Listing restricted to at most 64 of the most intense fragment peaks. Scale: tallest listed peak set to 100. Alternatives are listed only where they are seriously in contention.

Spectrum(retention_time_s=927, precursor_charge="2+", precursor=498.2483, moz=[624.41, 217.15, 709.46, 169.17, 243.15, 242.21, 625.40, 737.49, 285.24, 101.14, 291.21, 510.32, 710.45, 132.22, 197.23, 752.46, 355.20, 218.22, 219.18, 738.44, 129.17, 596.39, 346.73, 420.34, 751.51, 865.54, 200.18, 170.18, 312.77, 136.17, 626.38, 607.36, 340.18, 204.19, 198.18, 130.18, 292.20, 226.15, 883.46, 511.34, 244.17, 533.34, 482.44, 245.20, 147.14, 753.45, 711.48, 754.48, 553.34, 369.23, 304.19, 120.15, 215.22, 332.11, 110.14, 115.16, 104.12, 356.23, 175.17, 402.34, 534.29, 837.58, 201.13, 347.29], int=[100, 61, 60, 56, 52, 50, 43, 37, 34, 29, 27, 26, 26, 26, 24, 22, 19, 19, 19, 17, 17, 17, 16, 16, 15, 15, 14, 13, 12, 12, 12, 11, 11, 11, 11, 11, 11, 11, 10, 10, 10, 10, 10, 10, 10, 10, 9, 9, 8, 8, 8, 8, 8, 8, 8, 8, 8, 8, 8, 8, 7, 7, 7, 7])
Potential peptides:
  IMSMIESGK - 0.90
Elemental formula: C41H74N10O14S2; Calculated mass: 994.4827 Da; Precursor mass error: -0.7 ppm; Explained intensity: 16%; Cleavages seen: 7 of 8; Protein: Aldehyde dehydrogenase, mitochondrial (550687, A0A7M7R7A7); Residues: 363-371; Precursor neutral mass: 994.482 Da
Fragment matches: 104.12: imm. M | 129.17: y1-18 | 147.14: y1 | 204.19: y2 | 217.15: a2 | 291.21: y3 | 304.19: a3 | 332.11: b3 | 402.34: y4-18 | 420.34: y4 | 533.34: y5 | 751.51: y7

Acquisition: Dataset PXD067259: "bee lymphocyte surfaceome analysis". Sample source (organism): Apis mellifera. Recorded for this sample: material: hemocytes; extract: cell-surface tryptic shaving peptides. Proteins were proteolysed with trypsin. Spectra were acquired by HCD fragmentation; the instrument was Orbitrap Exploris 240. The fragment scans are low resolution (about ±0.5 m/z).